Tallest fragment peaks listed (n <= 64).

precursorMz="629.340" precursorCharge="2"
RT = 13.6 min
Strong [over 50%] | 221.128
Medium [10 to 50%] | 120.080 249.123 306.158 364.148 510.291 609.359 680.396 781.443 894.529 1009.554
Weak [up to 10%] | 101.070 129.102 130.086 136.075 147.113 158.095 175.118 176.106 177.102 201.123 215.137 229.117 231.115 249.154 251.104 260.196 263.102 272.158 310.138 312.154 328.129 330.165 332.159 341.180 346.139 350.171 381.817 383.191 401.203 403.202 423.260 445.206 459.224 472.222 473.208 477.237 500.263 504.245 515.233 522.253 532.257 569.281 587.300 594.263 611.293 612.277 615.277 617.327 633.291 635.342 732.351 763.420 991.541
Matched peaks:
mz,ion
147.113,y1 +K
260.196,y2 +L
423.260,y3 +Y
510.291,y4 +S
609.359,y5 +V
680.396,y6 +A
781.443,y7 +T
894.529,y8 +L
1009.554,y9 +D
249.123,b2 +TF
364.148,b3 +D
477.237,b4 +L
129.102,y1-H2O
130.086,y1-NH3
991.541,y9-H2O
231.115,b2-H2O
346.139,b3-H2O
459.224,b4-H2O
221.128,a2
201.123,int(DL-CO)
215.137,int(LT)
229.117,int(DL)
251.104,int(SY)
263.102,int(FD)
272.158,int(TAV)
312.154,int(DLT-H2O)
330.165,int(DLT)
332.159,int(VSY-H2O)
350.171,int(VSY)
401.203,int(DLTA)
120.080,immonium F
136.075,immonium Y
Peptide call: TFDLTAVSYLK, 99%
Mods: none; Formula: C59H92N12O18; Theoretical neutral mass: 1256.6653 Da; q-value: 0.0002; Precursor neutral mass: 1256.665 Da; Stretches of unproven order: T1-F2

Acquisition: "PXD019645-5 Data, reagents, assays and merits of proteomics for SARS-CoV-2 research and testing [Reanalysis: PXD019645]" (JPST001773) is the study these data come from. Proteins were subjected to digestion with trypsin. The data come from Orbitrap Fusion Lumos.